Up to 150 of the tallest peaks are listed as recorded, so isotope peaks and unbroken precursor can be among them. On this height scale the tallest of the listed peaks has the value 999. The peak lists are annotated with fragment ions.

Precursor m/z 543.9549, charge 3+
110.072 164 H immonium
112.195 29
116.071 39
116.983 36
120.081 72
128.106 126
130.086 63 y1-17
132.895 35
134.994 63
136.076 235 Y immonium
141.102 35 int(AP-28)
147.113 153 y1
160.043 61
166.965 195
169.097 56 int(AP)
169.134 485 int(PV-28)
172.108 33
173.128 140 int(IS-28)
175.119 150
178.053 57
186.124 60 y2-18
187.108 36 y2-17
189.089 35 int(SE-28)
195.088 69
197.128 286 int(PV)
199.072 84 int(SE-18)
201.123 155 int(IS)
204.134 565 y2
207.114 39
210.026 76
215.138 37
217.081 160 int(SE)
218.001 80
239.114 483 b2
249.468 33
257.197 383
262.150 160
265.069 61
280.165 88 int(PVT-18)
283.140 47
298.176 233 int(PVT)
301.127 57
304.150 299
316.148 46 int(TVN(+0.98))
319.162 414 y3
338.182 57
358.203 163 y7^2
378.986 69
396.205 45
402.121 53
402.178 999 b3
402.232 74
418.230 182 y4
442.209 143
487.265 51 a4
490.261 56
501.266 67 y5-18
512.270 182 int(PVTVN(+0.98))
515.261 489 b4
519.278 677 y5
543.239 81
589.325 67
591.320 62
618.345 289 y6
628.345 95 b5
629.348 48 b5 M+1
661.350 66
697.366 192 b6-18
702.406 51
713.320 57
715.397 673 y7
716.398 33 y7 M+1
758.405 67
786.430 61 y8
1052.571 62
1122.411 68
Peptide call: THYLISEAPVTVN(+0.98)GK
Est. probability: 0.99
Molecular formula: C73H116N18O24
Matched intensity: 71%
Bonds covered: 12 of 14
Measured neutral mass: 1628.843 Da
Residues the ladder does not order: T1-H2, S6-E7

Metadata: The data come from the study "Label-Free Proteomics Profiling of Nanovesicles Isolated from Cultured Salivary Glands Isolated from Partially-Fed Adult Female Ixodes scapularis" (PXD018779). In terms of species, the sample is from Ixodes scapularis. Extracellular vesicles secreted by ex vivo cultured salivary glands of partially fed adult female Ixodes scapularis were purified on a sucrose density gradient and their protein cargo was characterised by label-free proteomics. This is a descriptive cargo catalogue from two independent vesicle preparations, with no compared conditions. The proteins were cleaved with trypsin. The instrument was Q Exactive HF.